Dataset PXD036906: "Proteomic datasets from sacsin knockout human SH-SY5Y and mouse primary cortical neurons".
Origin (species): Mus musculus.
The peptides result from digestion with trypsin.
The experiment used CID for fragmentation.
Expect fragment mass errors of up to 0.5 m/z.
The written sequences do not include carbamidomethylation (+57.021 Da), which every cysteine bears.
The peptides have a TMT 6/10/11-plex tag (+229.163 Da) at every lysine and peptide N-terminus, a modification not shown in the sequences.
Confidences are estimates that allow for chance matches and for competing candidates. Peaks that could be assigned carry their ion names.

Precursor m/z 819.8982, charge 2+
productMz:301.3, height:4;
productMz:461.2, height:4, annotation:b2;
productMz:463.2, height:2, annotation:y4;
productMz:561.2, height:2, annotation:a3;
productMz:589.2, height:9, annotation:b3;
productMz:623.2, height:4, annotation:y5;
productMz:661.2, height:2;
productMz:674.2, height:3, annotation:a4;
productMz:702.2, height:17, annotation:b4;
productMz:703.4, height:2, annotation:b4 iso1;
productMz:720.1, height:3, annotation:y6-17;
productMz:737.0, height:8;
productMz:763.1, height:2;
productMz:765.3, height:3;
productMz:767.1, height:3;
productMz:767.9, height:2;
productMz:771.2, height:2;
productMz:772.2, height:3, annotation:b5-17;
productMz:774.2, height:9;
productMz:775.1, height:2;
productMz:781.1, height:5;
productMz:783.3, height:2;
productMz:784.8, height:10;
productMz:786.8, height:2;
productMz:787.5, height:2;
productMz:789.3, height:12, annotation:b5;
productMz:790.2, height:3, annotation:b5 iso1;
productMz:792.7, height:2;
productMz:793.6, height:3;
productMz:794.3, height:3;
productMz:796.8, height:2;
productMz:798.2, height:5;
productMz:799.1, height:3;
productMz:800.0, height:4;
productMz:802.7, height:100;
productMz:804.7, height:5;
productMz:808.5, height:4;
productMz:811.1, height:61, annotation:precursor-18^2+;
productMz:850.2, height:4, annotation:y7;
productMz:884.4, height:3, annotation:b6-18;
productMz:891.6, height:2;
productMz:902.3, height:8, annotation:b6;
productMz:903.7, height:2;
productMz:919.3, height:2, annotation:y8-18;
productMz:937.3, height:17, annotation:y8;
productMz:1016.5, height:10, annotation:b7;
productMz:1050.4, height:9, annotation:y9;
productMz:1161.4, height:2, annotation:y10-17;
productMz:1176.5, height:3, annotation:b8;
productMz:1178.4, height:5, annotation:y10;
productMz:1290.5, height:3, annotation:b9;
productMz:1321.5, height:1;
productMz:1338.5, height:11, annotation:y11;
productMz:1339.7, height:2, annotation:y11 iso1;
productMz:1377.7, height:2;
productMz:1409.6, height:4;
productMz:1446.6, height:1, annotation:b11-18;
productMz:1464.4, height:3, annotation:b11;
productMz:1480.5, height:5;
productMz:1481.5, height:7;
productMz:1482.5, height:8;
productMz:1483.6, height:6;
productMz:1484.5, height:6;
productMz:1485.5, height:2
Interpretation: ACQLSLNCNSSR
Probability correct: 99%
Mods: only the fixed ones | Chemical formula: C61[13C]4H112N21[15N]O23S2 | Calculated monoisotopic mass: 1637.7817 Da | Protein's organism: Mus musculus | Neutral mass: 1637.782 Da | Order not shown by the fragments: none